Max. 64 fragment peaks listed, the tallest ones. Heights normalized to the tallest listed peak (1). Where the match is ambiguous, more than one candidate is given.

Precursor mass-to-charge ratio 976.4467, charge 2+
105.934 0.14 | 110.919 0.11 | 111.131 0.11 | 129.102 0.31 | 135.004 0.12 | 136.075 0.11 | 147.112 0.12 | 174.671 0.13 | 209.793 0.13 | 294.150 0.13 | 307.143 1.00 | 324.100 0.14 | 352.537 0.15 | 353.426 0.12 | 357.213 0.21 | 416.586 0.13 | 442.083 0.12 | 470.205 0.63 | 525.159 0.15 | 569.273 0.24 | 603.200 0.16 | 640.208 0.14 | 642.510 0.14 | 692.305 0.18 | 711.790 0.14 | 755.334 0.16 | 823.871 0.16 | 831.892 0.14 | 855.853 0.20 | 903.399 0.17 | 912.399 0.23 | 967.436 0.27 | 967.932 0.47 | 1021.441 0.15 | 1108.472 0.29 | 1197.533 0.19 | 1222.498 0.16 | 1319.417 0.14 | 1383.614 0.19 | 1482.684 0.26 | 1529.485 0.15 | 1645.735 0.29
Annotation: y1 (147.112), y2 (307.143), y3 (470.205), y4 (569.273), y6 (755.334), y8 (1021.441), y9 (1108.472), y10 (1222.498), y15^2 (855.853), y16^2 (912.399), b3 (357.213), b11 (1197.533), b13 (1383.614), b13^2 (692.305), b14 (1482.684), b15 (1645.735), b16^2 (903.399), y1-H2O (129.102), parent-H2O^2 (967.436), parent-NH3^2 (967.932), int YC(cam) (324.100), imm(Y) (136.075)
Candidates:
  KLDSTNANSHEGEVYC(cam)K | 99%
Formula: C80H126N24O31S; Theoretical neutral mass: 1950.8742 Da; Precursor error: +2.4 ppm; Bonds covered: 11 of 16; From protein: Cysteine and glycine-rich protein 1-like (LOC116306377, A0A6P8IYN5); Protein positions: 182-198; Neutral mass: 1950.879 Da

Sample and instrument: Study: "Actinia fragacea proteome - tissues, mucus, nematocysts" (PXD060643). In terms of species, the sample is from Actinia fragacea. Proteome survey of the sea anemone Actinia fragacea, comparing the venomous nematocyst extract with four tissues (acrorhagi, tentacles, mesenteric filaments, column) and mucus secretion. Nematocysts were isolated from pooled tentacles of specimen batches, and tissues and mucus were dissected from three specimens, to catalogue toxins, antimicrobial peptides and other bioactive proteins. Sample details: material: nematocysts; extract: SDT buffer protein extract, trypsin digest. Proteolysis was carried out with trypsin. The instrument used was Q Exactive HF.